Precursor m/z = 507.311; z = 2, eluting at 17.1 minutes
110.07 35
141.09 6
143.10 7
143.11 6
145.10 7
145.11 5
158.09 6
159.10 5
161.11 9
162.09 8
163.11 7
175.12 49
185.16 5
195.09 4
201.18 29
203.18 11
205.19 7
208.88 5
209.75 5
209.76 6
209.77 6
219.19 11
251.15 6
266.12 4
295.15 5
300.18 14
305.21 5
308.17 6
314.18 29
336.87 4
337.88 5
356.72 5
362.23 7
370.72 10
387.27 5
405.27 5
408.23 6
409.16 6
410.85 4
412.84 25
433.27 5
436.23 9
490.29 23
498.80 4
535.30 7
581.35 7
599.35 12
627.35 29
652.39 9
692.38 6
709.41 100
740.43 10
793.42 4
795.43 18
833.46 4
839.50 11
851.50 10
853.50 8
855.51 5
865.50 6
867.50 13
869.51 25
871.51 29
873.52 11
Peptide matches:
- [iTRAQ8plex]-GAGHLVR | 0.50
- [iTRAQ8plex]-GAGHIVR | 0.50
These differ only by I and L, which have the same mass.
Neutral mass: 1012.607 Da
Interpreted peaks, taking the likeliest candidate: 110.07 -> immonium H; 158.09 -> y1-NH3; 175.12 -> y1; 266.12 -> int(AGH); 308.17 -> int(GHL); 314.18 -> b4^2+; 362.23 -> b1; 370.72 -> b5^2+; 387.27 -> y3; 405.27 -> a2; 433.27 -> b2; 490.29 -> b3; 498.80 -> p-NH3^2+; 581.35 -> y5; 599.35 -> a4; 627.35 -> b4; 652.39 -> y6; 740.43 -> b5; 839.50 -> b6

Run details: Source species: Triticum aestivum. Recorded for this sample: strain: near-isogenic line pair qDSI.4B.1-8; material: flag leaf; time: 7 days after anthesis; fraction: 8. Proteolysis was carried out with trypsin. Acquisition instrument: Q Exactive HF.